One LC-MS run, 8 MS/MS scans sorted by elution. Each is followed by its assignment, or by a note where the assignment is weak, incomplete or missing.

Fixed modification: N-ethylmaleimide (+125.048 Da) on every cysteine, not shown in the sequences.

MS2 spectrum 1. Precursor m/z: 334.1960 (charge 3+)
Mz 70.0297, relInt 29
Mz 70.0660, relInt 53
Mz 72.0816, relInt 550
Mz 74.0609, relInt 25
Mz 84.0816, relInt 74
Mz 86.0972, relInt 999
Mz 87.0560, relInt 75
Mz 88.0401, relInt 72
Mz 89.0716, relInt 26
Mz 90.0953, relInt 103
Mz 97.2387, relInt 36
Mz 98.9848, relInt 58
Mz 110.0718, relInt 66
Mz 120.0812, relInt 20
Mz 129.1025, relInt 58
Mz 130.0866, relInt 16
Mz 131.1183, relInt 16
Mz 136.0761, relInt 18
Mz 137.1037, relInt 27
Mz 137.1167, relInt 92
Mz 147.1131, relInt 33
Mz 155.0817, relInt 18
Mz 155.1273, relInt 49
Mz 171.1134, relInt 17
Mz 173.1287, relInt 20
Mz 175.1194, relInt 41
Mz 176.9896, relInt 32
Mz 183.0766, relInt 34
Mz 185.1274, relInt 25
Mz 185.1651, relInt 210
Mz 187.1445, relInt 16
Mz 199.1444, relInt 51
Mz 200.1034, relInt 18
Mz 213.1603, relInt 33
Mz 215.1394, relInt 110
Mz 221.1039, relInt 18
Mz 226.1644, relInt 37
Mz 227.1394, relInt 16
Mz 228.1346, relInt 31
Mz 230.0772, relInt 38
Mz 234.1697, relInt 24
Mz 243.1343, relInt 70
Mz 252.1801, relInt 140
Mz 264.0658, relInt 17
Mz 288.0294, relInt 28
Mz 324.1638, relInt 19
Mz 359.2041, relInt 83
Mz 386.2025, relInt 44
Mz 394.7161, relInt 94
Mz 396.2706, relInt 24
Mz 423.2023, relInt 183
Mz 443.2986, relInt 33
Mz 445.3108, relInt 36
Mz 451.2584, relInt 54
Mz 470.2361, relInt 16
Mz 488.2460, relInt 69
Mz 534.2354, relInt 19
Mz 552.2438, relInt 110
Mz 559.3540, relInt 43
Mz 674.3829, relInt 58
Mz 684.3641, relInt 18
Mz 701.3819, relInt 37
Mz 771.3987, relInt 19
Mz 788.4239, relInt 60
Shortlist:
1. VINDNGK[+8.0142]PK[+8.0142] (good, 90%)
Cleavages seen: 7 of 8 | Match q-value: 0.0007 | Source protein: Heat shock protein 68 (Hsp68, O97125) | Observed mass: 999.566 Da
Fragment annotation: 155.1273 y1; 252.1801 y2; 445.3108 y4; 559.3540 y5; 674.3829 y6; 788.4239 y7; 394.7161 y7++; 451.2584 y8++; 213.1603 b2; 137.1167 y1-H2O; 234.1697 y2-H2O; 771.3987 y7-NH3; 386.2025 y7-NH3++; 185.1651 a2; 228.1346 int. IN; 230.0772 int. ND; 70.0660 imm. P; 72.0816 imm. V; 86.0972 imm. L/I; 87.0560 imm. N; 88.0401 imm. D

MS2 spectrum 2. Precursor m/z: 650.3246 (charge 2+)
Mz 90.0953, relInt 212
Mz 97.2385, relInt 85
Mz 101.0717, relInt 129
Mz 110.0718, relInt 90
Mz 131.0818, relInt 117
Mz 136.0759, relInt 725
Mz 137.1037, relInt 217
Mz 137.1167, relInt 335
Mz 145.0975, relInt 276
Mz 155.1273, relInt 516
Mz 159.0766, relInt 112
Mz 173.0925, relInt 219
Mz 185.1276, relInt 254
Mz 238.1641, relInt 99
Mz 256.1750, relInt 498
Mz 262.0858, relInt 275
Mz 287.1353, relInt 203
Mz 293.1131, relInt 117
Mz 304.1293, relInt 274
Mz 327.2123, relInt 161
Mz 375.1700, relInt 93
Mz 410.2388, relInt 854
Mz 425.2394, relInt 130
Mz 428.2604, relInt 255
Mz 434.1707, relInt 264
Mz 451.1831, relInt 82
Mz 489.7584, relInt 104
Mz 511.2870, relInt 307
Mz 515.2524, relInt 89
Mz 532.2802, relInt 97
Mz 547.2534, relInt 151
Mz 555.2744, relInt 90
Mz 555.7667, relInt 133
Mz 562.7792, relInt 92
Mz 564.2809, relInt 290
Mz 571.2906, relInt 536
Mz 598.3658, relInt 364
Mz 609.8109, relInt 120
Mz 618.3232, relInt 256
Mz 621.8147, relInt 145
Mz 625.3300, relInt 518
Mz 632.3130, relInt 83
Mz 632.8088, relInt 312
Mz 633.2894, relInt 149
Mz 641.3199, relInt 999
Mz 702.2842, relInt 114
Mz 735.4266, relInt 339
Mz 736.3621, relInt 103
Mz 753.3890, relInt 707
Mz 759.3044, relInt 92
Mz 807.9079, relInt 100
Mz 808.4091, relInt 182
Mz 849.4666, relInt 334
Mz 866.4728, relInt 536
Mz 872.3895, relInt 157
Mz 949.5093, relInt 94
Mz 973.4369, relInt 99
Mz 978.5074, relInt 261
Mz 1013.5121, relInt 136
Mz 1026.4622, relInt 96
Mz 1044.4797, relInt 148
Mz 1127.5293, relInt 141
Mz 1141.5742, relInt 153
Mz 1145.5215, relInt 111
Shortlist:
1. GTYENHGLTATK[+8.0142] (firm, 99%)
Cleavages seen: 11 of 11 | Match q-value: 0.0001 | Source protein: Protein croquemort (crq, Q27367) | Observed mass: 1298.635 Da
Fragment annotation: 155.1273 y1; 256.1750 y2; 327.2123 y3; 428.2604 y4; 598.3658 y6; 735.4266 y7; 849.4666 y8; 425.2394 y8++; 978.5074 y9; 489.7584 y9++; 1141.5742 y10; 571.2906 y10++; 621.8147 y11++; 159.0766 b2; 451.1831 b4; 702.2842 b6; 759.3044 b7; 872.3895 b8; 973.4369 b9; 1044.4797 b10; 1145.5215 b11; 137.1167 y1-H2O; 238.1641 y2-H2O; 562.7792 y10-NH3++; 304.1293 b3-H2O; 1026.4622 b10-H2O; 131.0818 a2; 641.3199 parent-H2O++; 145.0975 int. TA-CO; 173.0925 int. TA; 293.1131 int. YE; 110.0718 imm. H; 136.0759 imm. Y

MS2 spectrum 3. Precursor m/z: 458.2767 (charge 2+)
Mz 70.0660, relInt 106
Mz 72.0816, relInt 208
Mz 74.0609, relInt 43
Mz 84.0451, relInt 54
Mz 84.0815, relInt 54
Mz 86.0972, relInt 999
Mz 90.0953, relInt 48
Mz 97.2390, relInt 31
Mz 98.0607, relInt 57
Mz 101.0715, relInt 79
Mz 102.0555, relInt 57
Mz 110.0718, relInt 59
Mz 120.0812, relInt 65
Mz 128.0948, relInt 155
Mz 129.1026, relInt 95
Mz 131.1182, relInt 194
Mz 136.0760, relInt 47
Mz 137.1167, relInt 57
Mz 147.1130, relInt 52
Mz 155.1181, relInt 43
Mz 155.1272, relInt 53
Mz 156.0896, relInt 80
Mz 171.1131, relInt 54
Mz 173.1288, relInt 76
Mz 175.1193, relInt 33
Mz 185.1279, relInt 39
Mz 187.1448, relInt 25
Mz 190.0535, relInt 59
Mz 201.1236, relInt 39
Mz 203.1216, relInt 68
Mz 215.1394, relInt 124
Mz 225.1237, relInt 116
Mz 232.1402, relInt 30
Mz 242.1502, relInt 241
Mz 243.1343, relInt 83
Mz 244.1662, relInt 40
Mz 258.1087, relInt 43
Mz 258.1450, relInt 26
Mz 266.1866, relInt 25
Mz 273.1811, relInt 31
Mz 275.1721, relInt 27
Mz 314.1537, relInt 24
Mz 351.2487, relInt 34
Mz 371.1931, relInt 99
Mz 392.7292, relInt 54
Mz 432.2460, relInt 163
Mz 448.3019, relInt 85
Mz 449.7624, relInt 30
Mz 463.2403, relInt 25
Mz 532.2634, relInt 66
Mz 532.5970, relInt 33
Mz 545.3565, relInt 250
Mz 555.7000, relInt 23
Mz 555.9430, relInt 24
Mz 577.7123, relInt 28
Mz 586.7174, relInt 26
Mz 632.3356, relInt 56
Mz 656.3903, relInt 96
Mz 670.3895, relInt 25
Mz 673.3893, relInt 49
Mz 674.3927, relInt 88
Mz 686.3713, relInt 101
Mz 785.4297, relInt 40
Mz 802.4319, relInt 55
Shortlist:
1. LQEPPPVK[+8.0142] (firm, 98%)
Cleavages seen: 5 of 7 | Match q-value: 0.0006 | Source protein: U4/U6 small nuclear ribonucleoprotein Prp31 (Prp31, Q9VUM1) | Observed mass: 914.539 Da
Fragment annotation: 155.1272 y1; 351.2487 y3; 448.3019 y4; 545.3565 y5; 273.1811 y5++; 674.3927 y6; 242.1502 b2; 371.1931 b3; 137.1167 y1-H2O; 656.3903 y6-H2O; 785.4297 y7-NH3; 392.7292 y7-H2O++; 225.1237 b2-NH3; 449.7624 parent-NH3++; 258.1087 int. QE; 70.0660 imm. P; 72.0816 imm. V; 84.0451 imm. E-H2O; 86.0972 imm. L/I; 101.0715 imm. Q; 102.0555 imm. E

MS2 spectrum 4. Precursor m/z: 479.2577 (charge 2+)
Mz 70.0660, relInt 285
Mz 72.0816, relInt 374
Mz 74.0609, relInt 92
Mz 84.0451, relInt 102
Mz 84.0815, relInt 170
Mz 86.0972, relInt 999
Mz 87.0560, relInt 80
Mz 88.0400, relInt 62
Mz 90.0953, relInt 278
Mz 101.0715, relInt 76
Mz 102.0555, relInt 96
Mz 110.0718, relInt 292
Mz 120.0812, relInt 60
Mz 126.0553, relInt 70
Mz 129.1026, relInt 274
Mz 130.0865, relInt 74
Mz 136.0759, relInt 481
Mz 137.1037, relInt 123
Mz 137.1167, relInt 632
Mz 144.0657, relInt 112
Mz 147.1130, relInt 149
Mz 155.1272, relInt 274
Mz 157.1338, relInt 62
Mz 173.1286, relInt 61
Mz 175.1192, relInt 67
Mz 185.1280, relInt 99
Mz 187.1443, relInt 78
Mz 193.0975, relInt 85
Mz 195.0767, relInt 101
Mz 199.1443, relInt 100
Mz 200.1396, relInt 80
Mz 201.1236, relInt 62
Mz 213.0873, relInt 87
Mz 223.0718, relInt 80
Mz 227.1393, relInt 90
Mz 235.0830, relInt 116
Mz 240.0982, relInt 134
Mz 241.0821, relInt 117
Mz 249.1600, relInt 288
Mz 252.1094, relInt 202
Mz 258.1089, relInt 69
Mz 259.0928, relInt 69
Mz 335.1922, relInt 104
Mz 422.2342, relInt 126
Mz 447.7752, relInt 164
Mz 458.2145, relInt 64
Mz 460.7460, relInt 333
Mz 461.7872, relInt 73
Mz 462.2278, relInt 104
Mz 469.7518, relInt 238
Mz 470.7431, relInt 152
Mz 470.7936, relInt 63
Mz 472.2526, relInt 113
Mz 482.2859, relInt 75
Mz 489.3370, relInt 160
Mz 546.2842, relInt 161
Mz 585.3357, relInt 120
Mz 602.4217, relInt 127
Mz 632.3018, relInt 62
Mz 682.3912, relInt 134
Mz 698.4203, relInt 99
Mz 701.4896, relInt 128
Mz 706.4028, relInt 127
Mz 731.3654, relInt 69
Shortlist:
1. NHFYQLK[+8.0142] (speculative, 30%)
Observed mass: 956.501 Da
Fragment annotation: 155.1272 y1; 706.4028 y5; 422.2342 y6++; 252.1094 b2; 137.1167 y1-H2O; 235.0830 b2-NH3; 87.0560 a1; 470.7431 parent-NH3++; 84.0451 imm. Q-NH3; 86.0972 imm. L/I; 101.0715 imm. Q; 110.0718 imm. H; 120.0812 imm. F; 136.0759 imm. Y

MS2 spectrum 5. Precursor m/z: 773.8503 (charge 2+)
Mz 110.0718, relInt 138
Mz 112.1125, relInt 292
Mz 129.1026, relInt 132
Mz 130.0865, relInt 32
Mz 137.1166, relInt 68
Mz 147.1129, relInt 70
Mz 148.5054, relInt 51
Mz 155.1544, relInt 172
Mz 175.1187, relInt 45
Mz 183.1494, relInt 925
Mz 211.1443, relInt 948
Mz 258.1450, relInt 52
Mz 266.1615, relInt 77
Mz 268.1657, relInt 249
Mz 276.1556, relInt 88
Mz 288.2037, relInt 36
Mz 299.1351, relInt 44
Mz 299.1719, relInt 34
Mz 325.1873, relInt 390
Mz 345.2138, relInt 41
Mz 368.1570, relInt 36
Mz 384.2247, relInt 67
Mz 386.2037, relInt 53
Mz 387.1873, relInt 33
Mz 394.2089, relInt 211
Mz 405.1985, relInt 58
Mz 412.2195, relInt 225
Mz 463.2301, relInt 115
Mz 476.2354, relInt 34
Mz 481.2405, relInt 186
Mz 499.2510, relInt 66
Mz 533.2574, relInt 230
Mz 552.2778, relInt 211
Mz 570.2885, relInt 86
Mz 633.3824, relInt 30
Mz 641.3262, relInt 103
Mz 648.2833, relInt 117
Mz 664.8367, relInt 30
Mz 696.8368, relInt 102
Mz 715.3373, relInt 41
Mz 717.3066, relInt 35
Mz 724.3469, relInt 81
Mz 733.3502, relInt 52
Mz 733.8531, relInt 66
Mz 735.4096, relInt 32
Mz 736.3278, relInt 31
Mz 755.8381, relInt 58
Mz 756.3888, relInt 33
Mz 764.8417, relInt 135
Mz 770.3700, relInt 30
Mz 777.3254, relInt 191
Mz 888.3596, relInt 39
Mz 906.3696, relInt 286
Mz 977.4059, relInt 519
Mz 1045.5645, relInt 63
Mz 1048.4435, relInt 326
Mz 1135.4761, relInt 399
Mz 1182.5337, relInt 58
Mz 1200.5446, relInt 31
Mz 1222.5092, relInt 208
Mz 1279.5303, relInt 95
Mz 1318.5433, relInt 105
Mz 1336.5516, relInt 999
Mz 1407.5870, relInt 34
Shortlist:
1. [+26.0157]-IAGGSSAAEEDGAEEK (good, 85%)
Cleavages seen: 15 of 15 | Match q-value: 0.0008 | Source protein: Nuclear pore complex protein Nup50 (Nup50, Q7K0D8) | Observed mass: 1545.686 Da
Fragment annotation: 147.1129 y1; 276.1556 y2; 405.1985 y3; 476.2354 y4; 533.2574 y5; 648.2833 y6; 777.3254 y7; 906.3696 y8; 977.4059 y9; 1048.4435 y10; 1135.4761 y11; 1222.5092 y12; 1279.5303 y13; 1336.5516 y14; 1407.5870 y15; 211.1443 b2; 268.1657 b3; 325.1873 b4; 412.2195 b5; 499.2510 b6; 570.2885 b7; 641.3262 b8; 770.3700 b9; 129.1026 y1-H2O; 130.0865 y1-NH3; 258.1450 y2-H2O; 387.1873 y3-H2O; 888.3596 y8-H2O; 1318.5433 y14-H2O; 394.2089 b5-H2O; 481.2405 b6-H2O; 552.2778 b7-H2O; 112.1125 a1; 183.1494 a2; 384.2247 a5; 764.8417 parent-H2O++

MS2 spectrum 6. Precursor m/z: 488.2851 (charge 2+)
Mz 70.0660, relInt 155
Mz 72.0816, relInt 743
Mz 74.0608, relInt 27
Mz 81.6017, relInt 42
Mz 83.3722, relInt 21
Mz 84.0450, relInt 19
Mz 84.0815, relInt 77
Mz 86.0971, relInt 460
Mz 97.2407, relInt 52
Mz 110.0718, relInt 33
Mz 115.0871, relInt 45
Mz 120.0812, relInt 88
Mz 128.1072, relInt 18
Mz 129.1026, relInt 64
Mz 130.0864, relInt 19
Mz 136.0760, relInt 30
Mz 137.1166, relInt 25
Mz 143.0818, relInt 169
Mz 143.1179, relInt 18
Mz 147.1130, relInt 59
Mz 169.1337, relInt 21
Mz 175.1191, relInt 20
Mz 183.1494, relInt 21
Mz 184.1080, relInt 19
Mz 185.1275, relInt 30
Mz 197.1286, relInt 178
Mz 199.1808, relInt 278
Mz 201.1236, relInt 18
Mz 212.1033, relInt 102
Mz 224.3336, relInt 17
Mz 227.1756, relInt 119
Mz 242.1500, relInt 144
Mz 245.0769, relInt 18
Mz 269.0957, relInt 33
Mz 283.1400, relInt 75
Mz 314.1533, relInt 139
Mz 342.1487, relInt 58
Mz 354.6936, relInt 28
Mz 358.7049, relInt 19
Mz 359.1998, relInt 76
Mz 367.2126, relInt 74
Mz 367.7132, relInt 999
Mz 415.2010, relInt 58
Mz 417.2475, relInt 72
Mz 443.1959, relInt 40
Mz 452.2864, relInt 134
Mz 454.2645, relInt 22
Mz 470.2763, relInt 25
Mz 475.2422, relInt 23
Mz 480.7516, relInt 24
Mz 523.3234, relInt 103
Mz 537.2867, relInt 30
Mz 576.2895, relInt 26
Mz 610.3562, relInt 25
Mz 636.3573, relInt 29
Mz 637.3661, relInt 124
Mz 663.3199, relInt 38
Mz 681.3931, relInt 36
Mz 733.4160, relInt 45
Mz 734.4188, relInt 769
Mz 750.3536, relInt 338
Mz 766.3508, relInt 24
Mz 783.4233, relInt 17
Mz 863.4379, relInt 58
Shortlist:
1. AAVPNAPGLR[+10.0083] (firm, 99%)
Cleavages seen: 6 of 9 | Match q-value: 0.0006 | Source protein: Heat shock protein 75 kDa, mitochondrial (Trap1, A1Z6L9) | Observed mass: 974.556 Da
Fragment annotation: 185.1275 y1; 452.2864 y4; 523.3234 y5; 637.3661 y6; 734.4188 y7; 367.7132 y7++; 417.2475 y8++; 143.0818 b2; 242.1500 b3; 359.1998 y7-NH3++; 115.0871 a2; 169.1337 int. VP-CO; 184.1080 int. PN-CO; 197.1286 int. VP; 212.1033 int. PN; 283.1400 int. PNA; 70.0660 imm. P; 72.0816 imm. V; 86.0971 imm. L/I

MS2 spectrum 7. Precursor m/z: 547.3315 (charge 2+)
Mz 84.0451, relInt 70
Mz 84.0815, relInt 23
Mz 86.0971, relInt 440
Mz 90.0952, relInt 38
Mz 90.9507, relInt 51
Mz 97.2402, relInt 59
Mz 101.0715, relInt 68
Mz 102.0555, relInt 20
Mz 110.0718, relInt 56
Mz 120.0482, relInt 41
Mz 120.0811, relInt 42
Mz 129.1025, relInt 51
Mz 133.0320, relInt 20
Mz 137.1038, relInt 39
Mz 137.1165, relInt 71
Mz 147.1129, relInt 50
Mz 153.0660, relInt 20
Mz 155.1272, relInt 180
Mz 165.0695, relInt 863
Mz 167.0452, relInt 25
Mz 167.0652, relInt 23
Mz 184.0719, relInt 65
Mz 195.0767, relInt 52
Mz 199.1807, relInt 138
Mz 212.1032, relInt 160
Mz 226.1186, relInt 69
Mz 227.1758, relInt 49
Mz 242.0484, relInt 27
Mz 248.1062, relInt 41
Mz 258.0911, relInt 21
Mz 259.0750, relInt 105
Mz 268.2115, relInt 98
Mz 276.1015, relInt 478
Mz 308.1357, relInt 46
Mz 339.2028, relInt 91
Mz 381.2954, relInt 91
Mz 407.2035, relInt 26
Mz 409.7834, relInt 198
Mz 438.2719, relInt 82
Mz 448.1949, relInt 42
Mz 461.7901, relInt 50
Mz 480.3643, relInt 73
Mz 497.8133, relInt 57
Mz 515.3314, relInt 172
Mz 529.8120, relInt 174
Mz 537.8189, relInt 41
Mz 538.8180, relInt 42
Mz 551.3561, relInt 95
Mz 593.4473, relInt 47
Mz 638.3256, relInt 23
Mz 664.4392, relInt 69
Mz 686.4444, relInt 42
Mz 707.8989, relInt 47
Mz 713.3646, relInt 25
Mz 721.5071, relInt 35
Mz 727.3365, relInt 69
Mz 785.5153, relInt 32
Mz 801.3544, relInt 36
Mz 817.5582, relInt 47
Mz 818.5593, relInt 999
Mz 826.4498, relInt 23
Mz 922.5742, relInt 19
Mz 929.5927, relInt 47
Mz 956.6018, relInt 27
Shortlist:
1. M[+15.9949]QPQIVLLK[+8.0142] (firm, 99%)
Cleavages seen: 7 of 8 | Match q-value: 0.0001 | Source protein: T-complex protein 1 subunit eta (CCT7, Q9VHL2) | Observed mass: 1092.648 Da
Fragment annotation: 155.1272 y1; 268.2115 y2; 381.2954 y3; 480.3643 y4; 593.4473 y5; 721.5071 y6; 818.5593 y7; 409.7834 y7++; 276.1015 b2; 713.3646 b6; 826.4498 b7; 137.1165 y1-H2O; 929.5927 y8-NH3; 212.1032 b2-CH4SO; 258.0911 b2-H2O; 259.0750 b2-NH3; 120.0482 a1; 248.1062 a2; 515.3314 parent-CH4SO++; 538.8180 parent-NH3++; 199.1807 int. LL-CO; 226.1186 int. QP; 227.1758 int. LL; 339.2028 int. PQI; 438.2719 int. PQIV; 551.3561 int. PQIVL; 664.4392 int. PQIVLL; 84.0451 imm. Q-NH3; 86.0971 imm. L/I; 101.0715 imm. Q

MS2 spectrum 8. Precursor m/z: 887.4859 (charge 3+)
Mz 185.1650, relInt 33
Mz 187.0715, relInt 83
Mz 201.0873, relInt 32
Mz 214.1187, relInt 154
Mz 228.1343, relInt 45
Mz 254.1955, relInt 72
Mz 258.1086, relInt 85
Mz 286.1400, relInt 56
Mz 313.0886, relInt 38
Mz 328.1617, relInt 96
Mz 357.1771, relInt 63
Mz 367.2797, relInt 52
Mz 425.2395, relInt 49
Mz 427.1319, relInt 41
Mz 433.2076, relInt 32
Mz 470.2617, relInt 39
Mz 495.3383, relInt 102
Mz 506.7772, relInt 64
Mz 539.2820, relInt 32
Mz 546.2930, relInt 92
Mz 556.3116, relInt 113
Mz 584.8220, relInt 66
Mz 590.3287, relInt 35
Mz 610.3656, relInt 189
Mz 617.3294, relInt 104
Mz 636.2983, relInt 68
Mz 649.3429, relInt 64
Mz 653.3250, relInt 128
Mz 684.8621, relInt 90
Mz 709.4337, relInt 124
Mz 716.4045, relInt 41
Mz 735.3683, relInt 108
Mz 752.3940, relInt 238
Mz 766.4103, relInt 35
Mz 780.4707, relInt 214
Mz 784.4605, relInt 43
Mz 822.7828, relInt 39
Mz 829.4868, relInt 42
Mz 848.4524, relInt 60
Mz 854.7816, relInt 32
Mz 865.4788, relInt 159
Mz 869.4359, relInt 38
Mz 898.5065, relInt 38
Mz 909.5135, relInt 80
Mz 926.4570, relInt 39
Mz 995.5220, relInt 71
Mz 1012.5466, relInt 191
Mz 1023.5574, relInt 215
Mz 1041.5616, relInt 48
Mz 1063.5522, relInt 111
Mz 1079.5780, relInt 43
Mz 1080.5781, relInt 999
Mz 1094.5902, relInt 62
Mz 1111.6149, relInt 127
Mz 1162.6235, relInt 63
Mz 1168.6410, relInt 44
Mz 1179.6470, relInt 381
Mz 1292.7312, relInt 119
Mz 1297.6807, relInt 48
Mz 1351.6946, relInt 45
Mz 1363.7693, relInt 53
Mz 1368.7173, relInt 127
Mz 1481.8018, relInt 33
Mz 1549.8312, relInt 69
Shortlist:
1. VNNPDLVLFVGEALVGNEAVDQLVK[+8.0142] (firm, 99%)
Cleavages seen: 20 of 24 | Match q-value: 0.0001 | Source protein: Signal recognition particle receptor subunit alpha homolog (SrpRalpha, Q9U5L1) | Observed mass: 2659.436 Da
Fragment annotation: 254.1955 y2; 367.2797 y3; 495.3383 y4; 610.3656 y5; 709.4337 y6; 780.4707 y7; 909.5135 y8; 1023.5574 y9; 1080.5781 y10; 1179.6470 y11; 590.3287 y11++; 1292.7312 y12; 1363.7693 y13; 1549.8312 y15; 214.1187 b2; 328.1617 b3; 653.3250 b6; 752.3940 b7; 865.4788 b8; 1012.5466 b9; 1111.6149 b10; 1168.6410 b11; 1297.6807 b12; 1368.7173 b13; 1481.8018 b14; 1063.5522 y10-NH3; 1162.6235 y11-NH3; 766.4103 y15-H2O++; 636.2983 b6-NH3; 735.3683 b7-NH3; 848.4524 b8-NH3; 995.5220 b9-NH3; 1094.5902 b10-NH3; 1351.6946 b13-NH3; 187.0715 int. GE; 201.0873 int. EA; 258.1086 int. GEA; 286.1400 int. VGE; 357.1771 int. DQL; 425.2395 int. PDLV; 433.2076 int. FVGE

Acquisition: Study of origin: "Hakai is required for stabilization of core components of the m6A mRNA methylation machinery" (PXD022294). Source organism: Drosophila melanogaster. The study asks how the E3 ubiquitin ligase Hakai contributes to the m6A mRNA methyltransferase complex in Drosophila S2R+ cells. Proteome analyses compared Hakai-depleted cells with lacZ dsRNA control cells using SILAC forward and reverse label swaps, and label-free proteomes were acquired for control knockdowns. Sample conditions: strain: S2R+; material: cells; silac mix: Hakai knockdown (heavy) vs lacZ control knockdown (light), forward. Protease used: trypsin. The fragmentation method was HCD, and the measurements were made on Q Exactive Plus.